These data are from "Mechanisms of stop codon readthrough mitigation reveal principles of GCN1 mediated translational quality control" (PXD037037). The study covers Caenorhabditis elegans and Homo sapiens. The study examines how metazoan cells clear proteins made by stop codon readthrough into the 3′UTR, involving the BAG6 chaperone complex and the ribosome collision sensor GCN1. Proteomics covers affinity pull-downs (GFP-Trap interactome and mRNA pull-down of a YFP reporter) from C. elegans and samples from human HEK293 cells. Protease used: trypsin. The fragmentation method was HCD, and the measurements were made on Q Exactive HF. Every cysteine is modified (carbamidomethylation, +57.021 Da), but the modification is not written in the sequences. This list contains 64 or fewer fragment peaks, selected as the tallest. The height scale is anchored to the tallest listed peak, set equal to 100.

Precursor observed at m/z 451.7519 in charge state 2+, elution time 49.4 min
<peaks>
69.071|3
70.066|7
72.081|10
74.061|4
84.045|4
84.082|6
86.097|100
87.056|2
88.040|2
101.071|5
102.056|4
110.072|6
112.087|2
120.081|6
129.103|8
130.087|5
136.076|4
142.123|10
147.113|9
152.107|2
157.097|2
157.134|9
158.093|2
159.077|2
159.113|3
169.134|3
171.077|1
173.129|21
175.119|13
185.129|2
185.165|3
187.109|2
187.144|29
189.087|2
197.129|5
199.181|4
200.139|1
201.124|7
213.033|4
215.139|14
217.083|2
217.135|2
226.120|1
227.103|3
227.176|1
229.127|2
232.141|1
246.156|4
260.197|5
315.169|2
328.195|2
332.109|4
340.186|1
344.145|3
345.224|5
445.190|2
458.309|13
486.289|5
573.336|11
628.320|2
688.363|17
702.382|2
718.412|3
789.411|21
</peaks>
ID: ITDDIVAR
Estimated confidence: almost certain
Mods: none
Monoisotopic mass: 901.4869 Da
Bonds covered: 7 of 7
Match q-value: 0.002
Protein: Proton-coupled zinc antiporter SLC30A9, mitochondrial (slc-30a9, Q3V5J4)
Measured neutral mass: 901.489 Da
Marked peaks: 72.081 Imm-V, 74.061 Imm-T, 86.097 Imm-L/I, 88.040 Imm-D, 112.087 Imm-R-NH3, 158.093 y1-NH3, 175.119 y1, 187.144 a2, 189.087 internal TD-CO, 197.129 b2-H2O, 215.139 b2, 217.083 internal TD, 229.127 y2-NH3, 246.156 y2, 328.195 y3-NH3, 332.109 internal TDD, 344.145 internal DDI, 345.224 y3, 445.190 b4, 458.309 y4, 573.336 y5, 688.363 y6, 789.411 y7